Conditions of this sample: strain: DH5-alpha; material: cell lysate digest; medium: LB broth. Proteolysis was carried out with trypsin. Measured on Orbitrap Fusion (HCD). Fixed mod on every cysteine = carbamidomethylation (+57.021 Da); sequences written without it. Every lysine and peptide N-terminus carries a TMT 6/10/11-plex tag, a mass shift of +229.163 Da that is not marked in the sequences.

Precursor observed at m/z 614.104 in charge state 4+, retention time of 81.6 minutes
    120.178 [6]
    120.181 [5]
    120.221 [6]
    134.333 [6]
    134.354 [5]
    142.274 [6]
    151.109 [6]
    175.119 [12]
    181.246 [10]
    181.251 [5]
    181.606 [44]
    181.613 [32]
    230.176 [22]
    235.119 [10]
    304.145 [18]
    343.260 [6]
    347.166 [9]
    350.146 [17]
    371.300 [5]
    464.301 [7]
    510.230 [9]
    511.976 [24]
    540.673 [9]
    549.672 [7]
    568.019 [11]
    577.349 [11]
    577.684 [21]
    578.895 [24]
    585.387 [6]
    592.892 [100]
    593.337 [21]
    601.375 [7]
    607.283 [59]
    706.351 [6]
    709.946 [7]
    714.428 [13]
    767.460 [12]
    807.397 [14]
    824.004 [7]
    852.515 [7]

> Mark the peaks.
ion	m/z
y1+	175.119
y3+	347.166
y4+	510.230
y5+	607.283
y5++	304.145
y6+	706.351
y7+	807.397
b1+	343.260
b3+	585.387
b4+	714.428
b6++	592.892
b8++	709.946
b9++	767.460
b9+++	511.976
b10++	824.004
b10+++	549.672
int PH	235.119
int PHD	350.146

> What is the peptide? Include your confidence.
* LLEEIKPHDLTVPYGDR (confident)

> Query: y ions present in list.
y1, y3, y4, y5, y6 and y7.

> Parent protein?
Valine--tRNA ligase (valS, Q8XCB3), residues 353 to 369.

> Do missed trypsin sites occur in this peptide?
Count: 0.